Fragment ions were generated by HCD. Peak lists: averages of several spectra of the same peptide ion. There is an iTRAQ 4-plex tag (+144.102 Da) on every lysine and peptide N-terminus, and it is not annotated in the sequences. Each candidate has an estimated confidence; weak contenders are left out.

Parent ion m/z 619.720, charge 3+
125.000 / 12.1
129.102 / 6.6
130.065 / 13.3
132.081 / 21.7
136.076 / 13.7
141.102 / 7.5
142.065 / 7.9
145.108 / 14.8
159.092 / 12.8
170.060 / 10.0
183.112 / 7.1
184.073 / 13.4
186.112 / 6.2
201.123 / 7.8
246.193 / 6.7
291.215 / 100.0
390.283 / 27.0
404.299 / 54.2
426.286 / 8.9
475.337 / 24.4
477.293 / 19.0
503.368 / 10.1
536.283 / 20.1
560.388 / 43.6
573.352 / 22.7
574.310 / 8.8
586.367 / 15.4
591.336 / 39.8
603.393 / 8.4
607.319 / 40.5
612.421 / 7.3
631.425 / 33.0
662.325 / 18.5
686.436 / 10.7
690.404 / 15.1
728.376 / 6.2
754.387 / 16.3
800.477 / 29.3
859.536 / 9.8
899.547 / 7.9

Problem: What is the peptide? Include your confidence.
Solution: IPAFLNVVDIAGLVK
Certainty: very high, 99%

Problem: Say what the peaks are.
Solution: 291.215 = y1 | 560.388 = y4 | 631.425 = y5 | 800.477 = b6 | 390.283 = y2 | 573.352 = b4 | 586.367 = y10++ | 145.108 = cleaved tag | 686.436 = b5 | 503.368 = y3 | 859.536 = y7 | 426.286 = b3 | 899.547 = b7

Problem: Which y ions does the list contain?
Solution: y1, y2, y3, y4, y5, y7 and y10.

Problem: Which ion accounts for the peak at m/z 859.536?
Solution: m/z 859.536 corresponds to y7, i.e. the last 7 residues (DIAGLVK), charge 1+.